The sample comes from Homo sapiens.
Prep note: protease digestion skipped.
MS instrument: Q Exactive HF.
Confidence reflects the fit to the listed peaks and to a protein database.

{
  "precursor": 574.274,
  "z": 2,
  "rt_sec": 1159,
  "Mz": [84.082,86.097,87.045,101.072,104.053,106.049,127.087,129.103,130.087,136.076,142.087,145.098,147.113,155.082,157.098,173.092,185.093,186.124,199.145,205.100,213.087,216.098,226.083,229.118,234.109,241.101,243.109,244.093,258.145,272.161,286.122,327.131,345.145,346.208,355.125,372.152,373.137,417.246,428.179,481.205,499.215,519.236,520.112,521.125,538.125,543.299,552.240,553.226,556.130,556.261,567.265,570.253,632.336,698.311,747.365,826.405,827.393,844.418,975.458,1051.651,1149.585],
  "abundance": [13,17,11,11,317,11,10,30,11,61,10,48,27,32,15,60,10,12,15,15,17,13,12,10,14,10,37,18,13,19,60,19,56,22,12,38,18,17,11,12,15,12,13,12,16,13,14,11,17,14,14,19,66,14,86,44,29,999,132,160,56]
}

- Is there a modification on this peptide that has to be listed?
  None to report.

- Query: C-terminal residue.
  Lysine, i.e. K.

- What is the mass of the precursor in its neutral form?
  1146.533 Da, calculated as (m/z − 1.00728) × 2.

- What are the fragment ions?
  147.113 is y1 +K, 346.208 is y3 +AQ, 417.246 is y4 +A, 632.336 is y6 +NT, 747.365 is y7 +D, 844.418 is y8 +P, 975.458 is y9 +M, 173.092 is b2 +AT, 129.103 is y1-H2O, 130.087 is y1-NH3, 258.145 is y2-NH3, 826.405 is y8-H2O, 827.393 is y8-NH3, 155.082 is b2-H2O, 286.122 is b3-H2O, 145.098 is a2, 185.093 is int PD-CO, 213.087 is int PD, 216.098 is int NT, 327.131 is int PDN, 428.179 is int PDNT, 499.215 is int PDNTA, 570.253 is int PDNTAA, 84.082 is imm. K-NH3, 101.072 is imm. Q, 104.053 is imm. M

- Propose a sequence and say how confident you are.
  ATMPDNTAAQK
Conf.: secure, 99%

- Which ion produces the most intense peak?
  m/z 844.418, ion y8, the last 8 residues (PDNTAAQK), charge 1+.

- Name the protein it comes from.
  Myosin-14 (MYH14, Q7Z406), residues 389 to 399.

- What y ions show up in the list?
  y1, y3, y4, y6, y7, y8 and y9.

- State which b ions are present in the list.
  b2.